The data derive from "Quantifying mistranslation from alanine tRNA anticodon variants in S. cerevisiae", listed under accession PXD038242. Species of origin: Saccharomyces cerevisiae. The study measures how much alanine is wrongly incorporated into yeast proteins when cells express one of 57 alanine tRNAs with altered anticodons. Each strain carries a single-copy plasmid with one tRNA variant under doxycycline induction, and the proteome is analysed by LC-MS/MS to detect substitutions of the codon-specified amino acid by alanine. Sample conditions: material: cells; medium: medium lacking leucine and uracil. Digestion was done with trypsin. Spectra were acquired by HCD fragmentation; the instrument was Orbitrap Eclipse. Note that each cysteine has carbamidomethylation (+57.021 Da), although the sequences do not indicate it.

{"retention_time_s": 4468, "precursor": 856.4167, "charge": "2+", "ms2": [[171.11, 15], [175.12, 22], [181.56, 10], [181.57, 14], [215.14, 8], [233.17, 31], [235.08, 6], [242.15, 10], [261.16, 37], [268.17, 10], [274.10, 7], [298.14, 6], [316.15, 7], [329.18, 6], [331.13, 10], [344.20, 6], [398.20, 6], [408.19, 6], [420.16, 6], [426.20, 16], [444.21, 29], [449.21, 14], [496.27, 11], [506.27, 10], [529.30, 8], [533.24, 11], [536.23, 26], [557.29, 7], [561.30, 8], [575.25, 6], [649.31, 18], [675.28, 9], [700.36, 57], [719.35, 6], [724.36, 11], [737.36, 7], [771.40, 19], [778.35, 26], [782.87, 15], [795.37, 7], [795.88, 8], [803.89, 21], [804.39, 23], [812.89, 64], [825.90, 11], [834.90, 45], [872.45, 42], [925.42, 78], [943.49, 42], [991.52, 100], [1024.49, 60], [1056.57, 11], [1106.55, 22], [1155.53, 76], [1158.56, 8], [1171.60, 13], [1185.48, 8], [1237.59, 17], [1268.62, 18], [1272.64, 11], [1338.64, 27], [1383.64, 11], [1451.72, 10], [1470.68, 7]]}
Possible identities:
1) LGASDIMVFEISNCR 99%
Monoisotopic mass: 1710.8069 Da
Precursor mass error: +7.0 ppm
Backbone bonds with an ion: 11 of 14
Measured neutral mass: 1710.819 Da
Residues whose order the peaks leave open: L1-G2, S12-C14
Peak labels:
175.12	y1
536.23	y4
649.31	y5
778.35	y6
925.42	y7
1024.49	y8
1155.53	y9
1268.62	y10
1383.64	y11
1470.68	y12
171.11	b2
242.15	b3
329.18	b4
444.21	b5
557.29	b6
426.20	b5-H2O
529.30	a6
274.10	internal ASD
298.14	internal SDI-H2O
316.15	internal SDI
331.13	internal GASD
344.20	internal IMV